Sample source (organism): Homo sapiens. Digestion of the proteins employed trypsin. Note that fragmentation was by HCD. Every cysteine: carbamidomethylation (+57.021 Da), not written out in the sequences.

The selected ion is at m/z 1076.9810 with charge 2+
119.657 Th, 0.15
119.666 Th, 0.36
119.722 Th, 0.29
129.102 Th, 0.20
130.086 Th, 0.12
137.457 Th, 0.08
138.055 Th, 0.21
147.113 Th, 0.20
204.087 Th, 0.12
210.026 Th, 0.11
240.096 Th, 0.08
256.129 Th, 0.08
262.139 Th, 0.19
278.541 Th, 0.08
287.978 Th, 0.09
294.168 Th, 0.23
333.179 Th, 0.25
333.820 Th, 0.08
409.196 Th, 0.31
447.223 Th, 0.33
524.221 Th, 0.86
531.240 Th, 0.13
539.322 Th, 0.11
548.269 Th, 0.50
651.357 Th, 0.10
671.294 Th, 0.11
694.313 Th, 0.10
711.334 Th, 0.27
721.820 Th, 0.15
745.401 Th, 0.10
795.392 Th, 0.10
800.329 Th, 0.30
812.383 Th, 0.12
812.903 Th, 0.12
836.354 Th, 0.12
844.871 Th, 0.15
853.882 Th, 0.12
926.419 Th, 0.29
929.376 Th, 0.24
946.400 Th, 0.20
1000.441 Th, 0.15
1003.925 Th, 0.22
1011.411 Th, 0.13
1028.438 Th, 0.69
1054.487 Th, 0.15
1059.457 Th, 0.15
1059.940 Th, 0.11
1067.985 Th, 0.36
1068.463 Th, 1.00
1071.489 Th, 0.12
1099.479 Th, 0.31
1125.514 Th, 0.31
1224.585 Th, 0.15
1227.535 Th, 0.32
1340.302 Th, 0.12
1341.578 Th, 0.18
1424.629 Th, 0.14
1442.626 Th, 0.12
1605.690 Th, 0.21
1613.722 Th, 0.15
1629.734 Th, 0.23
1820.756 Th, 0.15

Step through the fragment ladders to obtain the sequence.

Precursor m/z = 1076.9810, charge = 2+, neutral mass = 2151.947 Da.

y ladder, starting at 19.018 for water plus a proton, read from the C-terminus:
y1 147.113: +128.095 = K
y2 262.139: +115.026 = D
y3 333.179: +71.040 = A
y4 447.223: +114.044 = N
y5 548.269: +101.046 = T
y6 711.334: +163.065 = Y
y7 812.383: +101.049 = T
y8 926.419: +114.036 = N
y9 1054.487: +128.068 = Q
y10 1125.514: +71.027 = A
y11 1224.585: +99.071 = V
y? 1629.734: +405.149 = a stretch that the mass alone does not identify
Spacing between the final y ion and MH+: 523.22 = a stretch that the mass alone does not identify

b-ion series, N-terminus onward, starting at 1.007 (a proton):
b2 294.168: +293.161 = a gap (could be H + R, in either order)
b3 409.196: +115.028 = D
b4 524.221: +115.025 = D
b5 671.294: +147.073 = F
b6 800.329: +129.035 = E
b7 929.376: +129.047 = E
b8 1028.438: +99.062 = V
b9 1099.479: +71.041 = A
b10 1227.535: +128.056 = Q
b11 1341.578: +114.043 = N
b12 1442.626: +101.048 = T
b13 1605.690: +163.064 = Y

Putting the steps together: [gap 293.161]DDFEEVAQNTYTNADK. This is not a full sequence.

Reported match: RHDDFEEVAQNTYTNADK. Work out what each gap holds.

RH accounts for the 293.161 gap (calc. 293.160).
Peptide mass: 2151.946 Da (calculated).

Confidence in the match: confident
Identified fragments: y1 (147.11), y2 (262.14), y3 (333.18), y4 (447.22), y5 (548.27), y6 (711.33), y7 (812.38), y8 (926.42), y9 (1054.49), y10 (1125.51), y11 (1224.59), y14 (1629.73), b2 (294.17), b3 (409.20), b4 (524.22), b5 (671.29), b6 (800.33), b7 (929.38), b8 (1028.44), b9 (1099.48), b10 (1227.54), b11 (1341.58), b12 (1442.63), b12 2+ (721.82), b13 (1605.69), b14 2+ (853.88), b15 (1820.76), b16 2+ (946.40), b17 2+ (1003.93), y1-H2O (129.10), y1-NH3 (130.09), y5-NH3 (531.24), y6-NH3 (694.31), b8-NH3 (1011.41), b12-H2O (1424.63), b14-H2O 2+ (844.87), a9 (1071.49), precursor-H2O 2+ (1067.99), precursor-NH3 2+ (1068.46)